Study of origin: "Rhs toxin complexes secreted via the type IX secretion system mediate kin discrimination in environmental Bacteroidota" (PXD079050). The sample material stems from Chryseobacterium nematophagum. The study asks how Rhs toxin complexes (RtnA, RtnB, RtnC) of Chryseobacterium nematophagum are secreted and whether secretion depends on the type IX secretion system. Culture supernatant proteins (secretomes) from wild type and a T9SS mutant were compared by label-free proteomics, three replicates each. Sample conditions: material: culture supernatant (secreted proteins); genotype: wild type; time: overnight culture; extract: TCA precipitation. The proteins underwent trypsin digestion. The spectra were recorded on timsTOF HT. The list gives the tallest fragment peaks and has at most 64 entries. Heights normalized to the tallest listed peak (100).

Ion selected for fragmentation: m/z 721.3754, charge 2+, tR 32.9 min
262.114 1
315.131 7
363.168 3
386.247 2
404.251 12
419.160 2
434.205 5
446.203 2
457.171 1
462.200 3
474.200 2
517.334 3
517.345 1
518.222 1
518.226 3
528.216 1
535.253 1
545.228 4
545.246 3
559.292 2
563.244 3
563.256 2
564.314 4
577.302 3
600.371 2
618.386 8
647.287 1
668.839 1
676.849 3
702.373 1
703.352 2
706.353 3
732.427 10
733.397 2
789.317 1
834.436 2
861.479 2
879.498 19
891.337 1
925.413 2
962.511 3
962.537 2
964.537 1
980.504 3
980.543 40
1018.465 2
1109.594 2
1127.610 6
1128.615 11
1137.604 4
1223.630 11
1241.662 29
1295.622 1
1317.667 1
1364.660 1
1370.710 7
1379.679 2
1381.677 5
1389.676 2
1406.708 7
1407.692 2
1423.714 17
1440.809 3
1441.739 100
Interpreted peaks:
315.13,b3
363.17,internal NFT
386.25,y3-H2O
404.25,y3
434.21,a4
462.20,b4
517.33,y4
535.25,a5
545.23,b5-H2O
563.24,b5
564.31,y9²⁺
600.37,y5-H2O
618.39,y5
676.85,y11-H2O²⁺
732.43,y6
861.48,y7-H2O
879.50,y7
925.41,b8
962.54,y8-H2O
980.54,y8
1109.59,y9-H2O
1127.61,y9
1223.63,y10-H2O
1241.66,y10
1295.62,b11
1370.71,y11
1441.74,precursor
Candidate: AENFTFNTIKEK (99%)
Modifications: none
Elemental formula: C65H100N16O21
Monoisotopic mass: 1440.7249 Da
Share of listed intensity explained: 73%
Bond coverage: 10 of 11
Taxon: Chryseobacterium nematophagum